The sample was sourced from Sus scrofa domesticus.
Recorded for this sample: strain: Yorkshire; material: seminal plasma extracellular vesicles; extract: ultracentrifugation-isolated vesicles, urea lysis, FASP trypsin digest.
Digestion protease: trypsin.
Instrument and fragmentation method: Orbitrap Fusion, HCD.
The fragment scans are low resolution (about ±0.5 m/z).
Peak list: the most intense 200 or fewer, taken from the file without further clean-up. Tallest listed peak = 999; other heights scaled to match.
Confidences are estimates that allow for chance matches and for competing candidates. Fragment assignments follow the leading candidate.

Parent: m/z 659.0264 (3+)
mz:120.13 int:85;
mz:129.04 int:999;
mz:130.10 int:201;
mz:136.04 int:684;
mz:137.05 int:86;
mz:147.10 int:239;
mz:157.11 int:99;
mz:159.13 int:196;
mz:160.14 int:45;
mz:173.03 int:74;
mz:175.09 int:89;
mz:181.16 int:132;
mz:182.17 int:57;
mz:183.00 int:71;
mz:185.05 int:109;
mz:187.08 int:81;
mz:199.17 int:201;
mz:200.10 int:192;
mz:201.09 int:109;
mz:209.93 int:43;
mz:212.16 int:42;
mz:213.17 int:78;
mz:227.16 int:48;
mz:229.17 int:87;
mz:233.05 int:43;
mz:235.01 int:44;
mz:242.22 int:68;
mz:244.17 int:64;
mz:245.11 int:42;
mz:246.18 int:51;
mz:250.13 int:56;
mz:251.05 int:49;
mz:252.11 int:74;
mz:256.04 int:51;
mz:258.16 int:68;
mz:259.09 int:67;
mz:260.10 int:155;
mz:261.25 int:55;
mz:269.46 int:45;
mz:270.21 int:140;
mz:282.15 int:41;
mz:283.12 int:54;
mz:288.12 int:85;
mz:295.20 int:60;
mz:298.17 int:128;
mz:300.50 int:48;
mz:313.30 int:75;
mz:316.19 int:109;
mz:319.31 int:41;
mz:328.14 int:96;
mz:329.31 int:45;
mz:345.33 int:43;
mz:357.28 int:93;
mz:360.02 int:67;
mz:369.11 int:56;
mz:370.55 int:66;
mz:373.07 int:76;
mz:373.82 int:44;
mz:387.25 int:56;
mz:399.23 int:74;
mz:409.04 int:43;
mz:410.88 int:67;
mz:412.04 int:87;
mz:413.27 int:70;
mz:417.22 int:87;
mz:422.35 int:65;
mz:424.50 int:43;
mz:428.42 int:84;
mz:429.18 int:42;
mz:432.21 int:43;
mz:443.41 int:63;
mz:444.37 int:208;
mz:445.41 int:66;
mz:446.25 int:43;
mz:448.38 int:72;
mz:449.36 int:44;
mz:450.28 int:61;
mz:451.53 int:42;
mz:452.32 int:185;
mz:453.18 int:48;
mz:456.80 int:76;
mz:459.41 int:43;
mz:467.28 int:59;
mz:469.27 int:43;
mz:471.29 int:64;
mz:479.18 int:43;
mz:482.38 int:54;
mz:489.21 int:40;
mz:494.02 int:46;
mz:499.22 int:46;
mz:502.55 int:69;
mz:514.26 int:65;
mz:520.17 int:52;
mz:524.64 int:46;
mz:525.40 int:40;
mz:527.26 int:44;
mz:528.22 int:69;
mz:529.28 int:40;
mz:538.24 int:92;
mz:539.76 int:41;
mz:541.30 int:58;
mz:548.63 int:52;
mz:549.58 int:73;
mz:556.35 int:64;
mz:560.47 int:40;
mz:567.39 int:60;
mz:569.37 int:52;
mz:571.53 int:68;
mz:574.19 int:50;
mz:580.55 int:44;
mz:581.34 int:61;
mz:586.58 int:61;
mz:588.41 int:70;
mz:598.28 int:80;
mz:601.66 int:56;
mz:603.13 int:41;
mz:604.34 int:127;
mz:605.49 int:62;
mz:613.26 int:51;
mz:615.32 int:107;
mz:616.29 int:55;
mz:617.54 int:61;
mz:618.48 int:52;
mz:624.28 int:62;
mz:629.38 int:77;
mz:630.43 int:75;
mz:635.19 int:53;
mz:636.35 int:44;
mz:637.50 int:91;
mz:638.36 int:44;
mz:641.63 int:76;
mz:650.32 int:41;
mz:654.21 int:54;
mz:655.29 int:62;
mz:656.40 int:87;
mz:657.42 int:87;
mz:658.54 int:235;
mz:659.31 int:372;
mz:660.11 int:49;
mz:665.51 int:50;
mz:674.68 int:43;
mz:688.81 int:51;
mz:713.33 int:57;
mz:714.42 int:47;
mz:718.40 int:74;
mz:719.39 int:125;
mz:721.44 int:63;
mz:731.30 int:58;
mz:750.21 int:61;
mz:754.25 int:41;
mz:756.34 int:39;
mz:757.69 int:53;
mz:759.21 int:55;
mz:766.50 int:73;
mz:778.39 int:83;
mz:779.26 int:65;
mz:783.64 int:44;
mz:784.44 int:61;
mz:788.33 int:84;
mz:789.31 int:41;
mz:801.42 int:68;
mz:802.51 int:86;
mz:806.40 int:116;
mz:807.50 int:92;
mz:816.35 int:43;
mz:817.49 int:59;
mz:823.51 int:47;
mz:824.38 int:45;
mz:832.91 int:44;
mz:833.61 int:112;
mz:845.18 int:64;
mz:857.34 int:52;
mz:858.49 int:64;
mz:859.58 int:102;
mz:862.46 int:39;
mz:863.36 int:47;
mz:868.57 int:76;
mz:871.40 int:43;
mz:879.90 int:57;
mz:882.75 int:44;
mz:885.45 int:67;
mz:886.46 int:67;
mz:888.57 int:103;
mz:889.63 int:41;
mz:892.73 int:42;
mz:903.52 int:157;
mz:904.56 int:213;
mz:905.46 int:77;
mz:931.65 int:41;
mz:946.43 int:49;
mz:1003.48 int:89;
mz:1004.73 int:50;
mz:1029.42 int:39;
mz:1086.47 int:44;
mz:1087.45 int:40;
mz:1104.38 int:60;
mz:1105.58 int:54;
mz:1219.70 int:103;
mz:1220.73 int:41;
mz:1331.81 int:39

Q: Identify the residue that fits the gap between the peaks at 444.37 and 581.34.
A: The two peaks differ by 136.97; this matches histidine (H), residue mass 137.06.

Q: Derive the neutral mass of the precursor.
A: Neutral mass = 3 × (m/z − 1.00728) = 1974.057 Da.

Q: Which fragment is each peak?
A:
147.10,y1 +K
260.10,y2 +L
187.08,y3++ +L
444.37,y4 +A
581.34,y5 +H
718.40,y6 +H
833.61,y7 +D
417.22,y7++
1003.48,y9 +GI
1219.70,y11 +DT
888.57,y16++
313.30,b3 +AKL
157.11,b3++
428.42,b4 +D
756.34,b7 +SLQ
871.40,b8 +D
1029.42,b10 +TG
129.04,y1-H2O
445.41,y4 M+1
1220.73,y11 M+1

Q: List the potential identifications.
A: AKLDSLQDTGIDHHALLK
ID confidence: confident